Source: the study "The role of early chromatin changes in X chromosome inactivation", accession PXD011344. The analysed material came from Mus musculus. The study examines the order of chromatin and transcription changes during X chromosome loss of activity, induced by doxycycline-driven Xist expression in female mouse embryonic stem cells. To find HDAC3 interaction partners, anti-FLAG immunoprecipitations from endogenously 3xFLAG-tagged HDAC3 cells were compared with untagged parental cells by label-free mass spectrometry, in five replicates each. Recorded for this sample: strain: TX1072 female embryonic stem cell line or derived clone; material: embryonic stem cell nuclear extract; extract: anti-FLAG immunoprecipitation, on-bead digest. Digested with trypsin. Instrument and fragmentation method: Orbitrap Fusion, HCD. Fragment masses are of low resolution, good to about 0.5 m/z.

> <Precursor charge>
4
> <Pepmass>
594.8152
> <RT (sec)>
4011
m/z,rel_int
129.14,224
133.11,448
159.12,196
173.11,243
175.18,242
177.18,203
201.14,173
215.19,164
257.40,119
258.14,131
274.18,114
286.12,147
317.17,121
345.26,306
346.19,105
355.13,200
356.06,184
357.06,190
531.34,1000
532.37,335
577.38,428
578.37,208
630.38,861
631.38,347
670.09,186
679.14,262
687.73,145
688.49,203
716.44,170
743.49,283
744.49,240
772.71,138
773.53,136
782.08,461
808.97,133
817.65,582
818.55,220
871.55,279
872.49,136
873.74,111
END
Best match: EKSKPYPGAELSSMGAIVWAVR (confidence 99%)
Chemical formula: C107H170N28O31S
Calculated mass: 2375.2308 Da
Bond coverage: 8 of 21
Protein match: Signal-induced proliferation-associated 1-like protein 1 (Sipa1l1, Q8C0T5)
Organism: Mus musculus
Marked peaks: 531.34 = y4+ | 630.38 = y5+ | 817.65 = b16++ | 782.08 = b15++ | 631.38 = y5+ isotope | 532.37 = y4+ isotope | 345.26 = y3+ or b3+ | 743.49 = y6+ | 871.55 = y8+ | 173.11 = b3++ or y3++ | 175.18 = y1+ | 159.12 = imm. W | 716.44 = b6-NH3+ | 872.49 = y8+ isotope | 258.14 = b2+ | 317.17 = a3+ | 274.18 = y2+